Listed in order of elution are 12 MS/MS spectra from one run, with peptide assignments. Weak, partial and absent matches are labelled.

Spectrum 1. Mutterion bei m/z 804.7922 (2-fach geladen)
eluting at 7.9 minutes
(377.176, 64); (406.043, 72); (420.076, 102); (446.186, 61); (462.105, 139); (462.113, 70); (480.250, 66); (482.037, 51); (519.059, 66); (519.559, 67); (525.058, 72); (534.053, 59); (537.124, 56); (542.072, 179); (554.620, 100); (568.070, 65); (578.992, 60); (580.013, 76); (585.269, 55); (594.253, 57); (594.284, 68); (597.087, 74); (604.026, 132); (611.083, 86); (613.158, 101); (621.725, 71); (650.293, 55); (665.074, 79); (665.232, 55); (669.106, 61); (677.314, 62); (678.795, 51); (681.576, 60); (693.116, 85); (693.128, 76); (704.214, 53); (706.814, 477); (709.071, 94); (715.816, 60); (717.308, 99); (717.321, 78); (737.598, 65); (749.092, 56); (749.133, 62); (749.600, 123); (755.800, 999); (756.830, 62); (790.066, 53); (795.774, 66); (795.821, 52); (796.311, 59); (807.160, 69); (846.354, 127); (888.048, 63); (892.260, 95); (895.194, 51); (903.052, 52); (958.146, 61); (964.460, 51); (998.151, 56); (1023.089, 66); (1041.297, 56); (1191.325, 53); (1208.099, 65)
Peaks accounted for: 377.176: y3; 665.232: b7-H3PO4; 717.321: y7; 755.800: precursor-H3PO4^2; 795.774: precursor-H2O^2; 846.354: y8; 892.260: b8
Matches:
1. RGS[Phospho]ASGS[Phospho]EPAGDSDR: speculative
2. RGSAS[Phospho]GS[Phospho]EPAGDSDR: speculative
The doubt is over which residue is modified.

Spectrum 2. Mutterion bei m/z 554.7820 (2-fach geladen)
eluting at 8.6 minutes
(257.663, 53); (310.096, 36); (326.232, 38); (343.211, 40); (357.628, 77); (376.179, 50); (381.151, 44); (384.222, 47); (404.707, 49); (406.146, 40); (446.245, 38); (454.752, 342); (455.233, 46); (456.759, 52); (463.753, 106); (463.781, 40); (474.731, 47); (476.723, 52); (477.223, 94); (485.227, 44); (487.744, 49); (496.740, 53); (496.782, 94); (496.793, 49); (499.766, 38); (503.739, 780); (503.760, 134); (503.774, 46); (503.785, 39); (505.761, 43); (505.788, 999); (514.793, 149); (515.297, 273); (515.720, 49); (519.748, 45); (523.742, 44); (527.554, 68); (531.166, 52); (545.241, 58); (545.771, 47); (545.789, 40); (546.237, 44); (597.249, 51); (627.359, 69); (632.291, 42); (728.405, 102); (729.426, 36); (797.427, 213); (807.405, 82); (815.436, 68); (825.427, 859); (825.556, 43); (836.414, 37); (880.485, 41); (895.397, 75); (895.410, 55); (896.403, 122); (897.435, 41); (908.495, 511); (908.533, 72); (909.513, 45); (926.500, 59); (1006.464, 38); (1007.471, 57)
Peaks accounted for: 343.211: y3; 381.151: b3; 505.788: precursor-H3PO4^2; 545.771: precursor-H2O^2; 728.405: y6; 909.513: y8-H2O
Matches:
1. T[Phospho]AKEKQAPR: good
Mods: phosphorylation on T1
From protein: Androglobin (ADGB, Q8N7X0)
Location: 1333-1341

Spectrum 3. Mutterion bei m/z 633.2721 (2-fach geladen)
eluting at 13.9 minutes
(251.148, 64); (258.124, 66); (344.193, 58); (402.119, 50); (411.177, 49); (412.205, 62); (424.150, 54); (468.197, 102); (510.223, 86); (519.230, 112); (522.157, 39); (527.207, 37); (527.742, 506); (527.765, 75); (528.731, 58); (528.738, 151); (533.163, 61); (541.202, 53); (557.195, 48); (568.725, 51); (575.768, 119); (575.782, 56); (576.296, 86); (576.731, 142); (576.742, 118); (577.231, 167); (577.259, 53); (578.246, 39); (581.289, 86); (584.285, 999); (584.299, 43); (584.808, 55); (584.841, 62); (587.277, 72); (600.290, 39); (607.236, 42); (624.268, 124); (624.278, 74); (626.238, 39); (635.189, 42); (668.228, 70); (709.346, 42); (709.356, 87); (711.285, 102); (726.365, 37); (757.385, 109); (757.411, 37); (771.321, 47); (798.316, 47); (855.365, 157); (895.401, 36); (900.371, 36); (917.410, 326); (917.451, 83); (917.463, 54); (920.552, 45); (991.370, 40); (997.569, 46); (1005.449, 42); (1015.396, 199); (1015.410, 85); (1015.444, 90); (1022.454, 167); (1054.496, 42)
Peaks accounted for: 251.148: b2; 344.193: y3-H3PO4; 411.177: b3; 468.197: b4; 527.742: y9-H3PO4^2; 557.195: y4; 576.731: y9^2; 577.231: y9^2 M+1; 581.289: b5; 584.285: precursor-H3PO4^2; 587.277: y5-H3PO4; 624.268: precursor-H2O^2; 668.228: y5-NH3; 709.346: b6; 757.385: y7-H3PO4; 855.365: y7; 917.410: y8-H3PO4; 991.370: b8; 1015.396: y8
Matches:
1. IHC[Carbamidomethyl]GLQDS[Phospho]QK: firm
Mods: carbamidomethylation on C3 and phosphorylation on S8
From protein: DNA polymerase epsilon catalytic subunit A (POLE, Q07864)
Location: 1933-1942

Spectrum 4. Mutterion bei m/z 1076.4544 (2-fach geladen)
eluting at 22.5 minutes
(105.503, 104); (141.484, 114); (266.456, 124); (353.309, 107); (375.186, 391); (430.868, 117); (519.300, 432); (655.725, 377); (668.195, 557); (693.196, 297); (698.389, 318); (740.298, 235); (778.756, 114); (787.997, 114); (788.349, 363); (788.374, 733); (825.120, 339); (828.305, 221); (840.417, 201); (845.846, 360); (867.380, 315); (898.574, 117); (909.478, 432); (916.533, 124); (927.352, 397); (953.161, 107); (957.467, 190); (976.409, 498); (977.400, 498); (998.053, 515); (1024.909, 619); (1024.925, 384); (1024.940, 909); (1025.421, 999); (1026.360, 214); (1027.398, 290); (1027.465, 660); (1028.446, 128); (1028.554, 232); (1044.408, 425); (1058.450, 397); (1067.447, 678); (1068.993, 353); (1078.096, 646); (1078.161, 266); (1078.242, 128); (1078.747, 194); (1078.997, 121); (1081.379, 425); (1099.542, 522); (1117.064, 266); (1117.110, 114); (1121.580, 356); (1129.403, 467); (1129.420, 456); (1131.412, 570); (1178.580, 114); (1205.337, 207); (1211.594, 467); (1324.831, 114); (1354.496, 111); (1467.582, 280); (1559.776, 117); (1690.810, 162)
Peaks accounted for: 375.186: b4; 740.298: y6; 788.374: b9; 845.846: y16^2; 976.409: y19^2; 1027.465: precursor-H3PO4^2; 1067.447: precursor-H2O^2
Matches:
1. LSSSSPGATVS[Phospho]PSSSDAEYDK: tentative
2. LSSSSPGATVSPSSSDAEY[Phospho]DK: speculative
The doubt is over which residue is modified.

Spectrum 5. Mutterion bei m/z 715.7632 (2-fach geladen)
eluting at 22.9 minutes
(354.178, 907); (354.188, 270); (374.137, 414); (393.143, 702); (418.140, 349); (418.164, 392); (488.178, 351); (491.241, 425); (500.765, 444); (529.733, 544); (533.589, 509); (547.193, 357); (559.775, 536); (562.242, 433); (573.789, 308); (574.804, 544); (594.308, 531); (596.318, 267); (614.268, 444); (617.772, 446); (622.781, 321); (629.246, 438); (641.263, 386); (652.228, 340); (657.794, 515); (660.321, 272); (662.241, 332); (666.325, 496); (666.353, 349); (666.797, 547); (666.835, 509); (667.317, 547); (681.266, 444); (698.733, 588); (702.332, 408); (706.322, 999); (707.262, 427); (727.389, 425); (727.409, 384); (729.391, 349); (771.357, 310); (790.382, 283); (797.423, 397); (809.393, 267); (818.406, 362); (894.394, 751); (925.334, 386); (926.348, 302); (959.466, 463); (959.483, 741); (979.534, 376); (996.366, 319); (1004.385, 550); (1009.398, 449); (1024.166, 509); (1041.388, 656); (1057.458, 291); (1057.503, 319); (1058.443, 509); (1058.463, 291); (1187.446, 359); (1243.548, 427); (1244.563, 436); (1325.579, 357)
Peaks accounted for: 374.137: b3-NH3; 488.178: b4-H2O; 547.193: y3; 652.228: b5-NH3; 707.262: precursor-NH3^2; 925.334: y6; 996.366: b8-NH3; 1187.446: y8
Matches:
1. QDFDYTNEY[Phospho]R: good
Mods: phosphorylation on Y9
From protein: MORC family CW-type zinc finger protein 3 (MORC3, Q14149)
Location: 359-368

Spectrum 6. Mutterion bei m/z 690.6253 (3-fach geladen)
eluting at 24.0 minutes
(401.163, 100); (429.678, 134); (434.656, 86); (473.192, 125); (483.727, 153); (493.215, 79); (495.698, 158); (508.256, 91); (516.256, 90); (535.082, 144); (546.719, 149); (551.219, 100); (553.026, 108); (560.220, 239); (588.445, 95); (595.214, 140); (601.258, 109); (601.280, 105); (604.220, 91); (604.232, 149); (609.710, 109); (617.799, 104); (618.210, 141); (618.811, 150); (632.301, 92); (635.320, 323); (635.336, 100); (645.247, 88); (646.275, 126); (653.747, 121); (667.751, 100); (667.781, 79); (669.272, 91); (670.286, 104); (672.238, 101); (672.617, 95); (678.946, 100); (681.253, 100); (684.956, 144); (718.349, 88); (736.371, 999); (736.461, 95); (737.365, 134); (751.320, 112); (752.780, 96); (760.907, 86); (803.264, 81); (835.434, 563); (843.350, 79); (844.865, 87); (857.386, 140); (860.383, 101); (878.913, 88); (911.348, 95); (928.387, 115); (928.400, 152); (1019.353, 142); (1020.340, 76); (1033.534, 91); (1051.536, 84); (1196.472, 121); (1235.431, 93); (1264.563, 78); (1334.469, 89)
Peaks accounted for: 618.210: b12^2; 632.301: y11^2; 635.320: y5; 667.751: b13^2; 669.272: b14-H3PO4^2; 684.956: precursor-NH3^3; 718.349: y6-H2O; 736.371: y6; 752.780: b15-H2O^2; 835.434: y7; 1019.353: b10; 1235.431: b12; 1334.469: b13
Matches:
1. SEAGHASS[Phospho]PDSEVTSLC[Carbamidomethyl]QK: tentative
2. S[Phospho]EAGHASSPDSEVTSLC[Carbamidomethyl]QK: speculative
3. SEAGHAS[Phospho]SPDSEVTSLC[Carbamidomethyl]QK: speculative
The doubt is over which residue is modified.
From protein: Zinc finger CCHC domain-containing protein 8 (ZCCHC8, Q6NZY4)
Location: 591-609

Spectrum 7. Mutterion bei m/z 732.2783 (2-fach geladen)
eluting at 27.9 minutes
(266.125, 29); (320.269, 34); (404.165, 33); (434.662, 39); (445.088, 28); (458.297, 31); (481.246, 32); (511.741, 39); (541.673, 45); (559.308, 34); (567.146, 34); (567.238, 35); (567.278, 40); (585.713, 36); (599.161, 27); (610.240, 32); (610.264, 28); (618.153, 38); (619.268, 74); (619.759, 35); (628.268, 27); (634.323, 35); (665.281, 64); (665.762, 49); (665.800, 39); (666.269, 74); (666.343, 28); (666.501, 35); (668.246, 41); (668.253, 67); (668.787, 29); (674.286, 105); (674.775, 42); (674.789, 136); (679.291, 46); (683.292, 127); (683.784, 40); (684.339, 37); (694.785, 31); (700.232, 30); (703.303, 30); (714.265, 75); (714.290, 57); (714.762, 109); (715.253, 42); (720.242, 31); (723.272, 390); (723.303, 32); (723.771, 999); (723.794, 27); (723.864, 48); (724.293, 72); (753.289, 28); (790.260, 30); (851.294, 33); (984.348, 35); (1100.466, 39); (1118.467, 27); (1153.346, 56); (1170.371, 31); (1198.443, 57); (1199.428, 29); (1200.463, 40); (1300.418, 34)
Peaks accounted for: 266.125: b2; 610.240: b11-H3PO4^2; 618.153: b5-NH3; 619.268: y11-H3PO4^2; 668.246: y11^2; 683.292: precursor-H3PO4^2; 723.272: precursor-H2O^2; 723.771: precursor-NH3^2; 1100.466: y10-H3PO4; 1153.346: b10-NH3; 1170.371: b10; 1198.443: y10; 1300.418: b11-NH3
Matches:
1. QHS[Phospho]SDSFDDAFK: tentative
2. QHSS[Phospho]DSFDDAFK: tentative
3. QHSSDS[Phospho]FDDAFK: speculative
The doubt is over which residue is modified.
From protein: Cap-specific mRNA (nucleoside-2'-O-)-methyltransferase 1 (CMTR1, Q8N1G2)
Location: 61-72

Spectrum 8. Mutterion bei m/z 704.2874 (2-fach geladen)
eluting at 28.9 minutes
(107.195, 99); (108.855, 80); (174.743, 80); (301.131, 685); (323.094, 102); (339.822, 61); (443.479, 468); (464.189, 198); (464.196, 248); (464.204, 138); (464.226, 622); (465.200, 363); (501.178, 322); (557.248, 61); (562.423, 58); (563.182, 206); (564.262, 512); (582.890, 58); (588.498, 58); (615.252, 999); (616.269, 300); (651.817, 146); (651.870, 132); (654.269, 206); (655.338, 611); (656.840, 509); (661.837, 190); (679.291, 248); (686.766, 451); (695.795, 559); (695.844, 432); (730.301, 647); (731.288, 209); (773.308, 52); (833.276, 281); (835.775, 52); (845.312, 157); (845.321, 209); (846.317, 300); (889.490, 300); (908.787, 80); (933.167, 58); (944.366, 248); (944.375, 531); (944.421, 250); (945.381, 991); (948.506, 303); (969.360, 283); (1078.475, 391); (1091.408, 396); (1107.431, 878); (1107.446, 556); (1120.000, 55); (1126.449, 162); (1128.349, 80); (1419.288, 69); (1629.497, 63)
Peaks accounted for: 301.131: b2; 464.196: b3; 501.178: y3-NH3; 615.252: y4; 845.312: y6; 944.375: y7; 1107.446: y8
Matches:
1. NWYVDDPY[Phospho]QK: good
Mods: phosphorylation on Y8
From protein: Large ribosomal subunit protein bL35m (MRPL35, Q9NZE8)
Location: 170-179

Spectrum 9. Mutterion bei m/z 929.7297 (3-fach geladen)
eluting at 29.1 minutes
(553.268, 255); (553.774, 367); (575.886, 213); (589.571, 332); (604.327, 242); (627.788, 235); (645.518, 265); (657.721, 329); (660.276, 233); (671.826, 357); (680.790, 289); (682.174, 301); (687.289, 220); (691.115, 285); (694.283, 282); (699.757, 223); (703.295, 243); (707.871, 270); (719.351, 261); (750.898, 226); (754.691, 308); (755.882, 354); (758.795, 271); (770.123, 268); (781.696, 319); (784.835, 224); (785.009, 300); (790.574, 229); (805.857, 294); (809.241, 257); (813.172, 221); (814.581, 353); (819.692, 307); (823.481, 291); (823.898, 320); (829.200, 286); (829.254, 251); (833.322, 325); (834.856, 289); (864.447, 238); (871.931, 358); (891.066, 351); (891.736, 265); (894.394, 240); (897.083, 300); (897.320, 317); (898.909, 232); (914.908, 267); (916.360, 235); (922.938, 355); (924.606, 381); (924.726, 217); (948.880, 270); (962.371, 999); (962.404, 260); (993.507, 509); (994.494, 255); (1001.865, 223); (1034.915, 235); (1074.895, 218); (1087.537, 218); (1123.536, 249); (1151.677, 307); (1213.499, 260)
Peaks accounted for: 553.268: b10-H2O^2; 604.327: y5; 694.283: b12-H2O^2; 703.295: b12^2; 719.351: b6; 758.795: b13-H2O^2; 833.322: b14^2; 864.447: y7; 897.083: precursor-H3PO4^3; 962.371: b16^2; 993.507: y8; 1034.915: y17^2; 1123.536: b10
Matches:
1. LPQQDHTTTTDS[Phospho]EMEEPYLQESK: tentative
2. LPQQDHTT[Phospho]TTDSEMEEPYLQESK: speculative
3. LPQQDHT[Phospho]TTTDSEMEEPYLQESK: speculative
4. LPQQDHTTT[Phospho]TDSEMEEPYLQESK: speculative
The doubt is over which residue is modified.
From protein: Polyhomeotic-like protein 2 (PHC2, Q8IXK0)
Location: 610-632

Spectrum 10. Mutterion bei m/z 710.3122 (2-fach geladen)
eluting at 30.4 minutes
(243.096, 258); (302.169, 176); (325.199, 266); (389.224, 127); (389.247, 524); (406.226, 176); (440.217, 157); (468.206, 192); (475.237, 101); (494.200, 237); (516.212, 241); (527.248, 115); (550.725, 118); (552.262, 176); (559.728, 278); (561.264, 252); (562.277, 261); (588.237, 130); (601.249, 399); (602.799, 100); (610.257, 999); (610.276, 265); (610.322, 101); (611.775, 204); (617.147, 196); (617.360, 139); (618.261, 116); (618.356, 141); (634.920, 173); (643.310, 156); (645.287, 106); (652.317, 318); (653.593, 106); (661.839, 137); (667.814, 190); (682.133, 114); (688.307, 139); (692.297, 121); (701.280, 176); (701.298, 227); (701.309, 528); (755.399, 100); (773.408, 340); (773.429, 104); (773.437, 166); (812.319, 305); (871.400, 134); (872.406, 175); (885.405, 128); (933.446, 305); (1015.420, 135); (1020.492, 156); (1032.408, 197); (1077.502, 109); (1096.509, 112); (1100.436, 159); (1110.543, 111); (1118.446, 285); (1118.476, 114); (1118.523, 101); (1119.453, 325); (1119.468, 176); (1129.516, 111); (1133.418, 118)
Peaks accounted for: 302.169: b3; 389.247: y3; 516.212: y8^2; 550.725: y9-H2O^2; 559.728: y9^2; 561.264: y10-H3PO4^2; 601.249: y10-H2O^2; 610.257: y10^2; 617.360: y5; 618.261: b6-H3PO4; 701.309: precursor-H2O^2; 773.408: y7-H3PO4; 871.400: y7; 933.446: y8-H3PO4; 1100.436: y9-H2O; 1118.446: y9; 1119.453: y9 M+1
Matches:
1. SLTSC[Carbamidomethyl]S[Phospho]SDITLR: tentative
2. SLTSC[Carbamidomethyl]SS[Phospho]DITLR: tentative
The doubt is over which residue is modified.
From protein: LIM domain only protein 7 (LMO7, Q8WWI1)
Location: 257-268

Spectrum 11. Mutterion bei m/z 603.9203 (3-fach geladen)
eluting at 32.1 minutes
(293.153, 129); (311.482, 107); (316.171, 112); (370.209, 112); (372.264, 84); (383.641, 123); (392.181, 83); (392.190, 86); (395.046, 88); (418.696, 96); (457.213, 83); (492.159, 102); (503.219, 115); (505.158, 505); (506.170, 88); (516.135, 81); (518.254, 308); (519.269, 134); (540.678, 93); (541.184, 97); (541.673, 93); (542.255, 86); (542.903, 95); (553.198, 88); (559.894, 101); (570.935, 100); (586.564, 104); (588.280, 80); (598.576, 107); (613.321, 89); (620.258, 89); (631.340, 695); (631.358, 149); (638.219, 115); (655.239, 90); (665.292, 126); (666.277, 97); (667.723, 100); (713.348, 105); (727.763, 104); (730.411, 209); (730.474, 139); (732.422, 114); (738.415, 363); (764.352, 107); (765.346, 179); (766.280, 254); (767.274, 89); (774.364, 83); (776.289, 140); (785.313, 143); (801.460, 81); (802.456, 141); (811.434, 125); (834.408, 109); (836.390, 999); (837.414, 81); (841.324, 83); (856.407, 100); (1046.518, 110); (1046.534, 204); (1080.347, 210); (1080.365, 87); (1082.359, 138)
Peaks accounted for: 730.411: y7; 766.280: b6; 801.460: y8; 1080.347: b8
Matches:
1. MC[Carbamidomethyl]IPPS[Phospho]Y[Phospho]ADLGKAAR: tentative

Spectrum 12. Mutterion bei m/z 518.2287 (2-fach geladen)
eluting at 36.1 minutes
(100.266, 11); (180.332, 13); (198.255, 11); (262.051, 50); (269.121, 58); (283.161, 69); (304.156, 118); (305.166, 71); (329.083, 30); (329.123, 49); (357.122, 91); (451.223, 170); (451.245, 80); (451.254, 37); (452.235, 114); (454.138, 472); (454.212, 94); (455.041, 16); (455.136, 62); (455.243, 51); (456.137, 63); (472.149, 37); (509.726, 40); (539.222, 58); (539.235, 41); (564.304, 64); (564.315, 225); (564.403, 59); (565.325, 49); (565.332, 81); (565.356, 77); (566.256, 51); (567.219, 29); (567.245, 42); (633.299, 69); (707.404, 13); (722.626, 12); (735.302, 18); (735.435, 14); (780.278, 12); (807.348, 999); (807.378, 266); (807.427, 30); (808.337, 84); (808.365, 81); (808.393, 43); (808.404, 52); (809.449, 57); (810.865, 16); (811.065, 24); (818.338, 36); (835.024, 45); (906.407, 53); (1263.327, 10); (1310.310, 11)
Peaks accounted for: 304.156: y2; 329.123: int Y[Phospho]L-CO; 357.122: int Y[Phospho]L; 451.223: y3; 454.138: b3-H2O; 472.149: b3; 509.726: precursor-NH3^2; 564.315: y4; 567.219: b4-H2O; 807.348: y5; 906.407: y6
Matches:
1. EVY[Phospho]LFER: good
Mods: phosphorylation on Y3
From protein: Vacuolar protein sorting-associated protein 45 (VPS45, Q9NRW7)
Location: 48-54

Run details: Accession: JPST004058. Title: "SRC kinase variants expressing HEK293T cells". Derived from Homo sapiens. HEK293T cells expressing GFP-fused SRC kinase domain variants were compared with GFP-only control cells. Phosphopeptides were enriched and analysed by phosphoproteomics to study the effects of the variants. Conditions of this sample: strain: HEK293T; material: cell lysate; extract: TiO2 phosphopeptide enrichment. The proteins underwent trypsin digestion.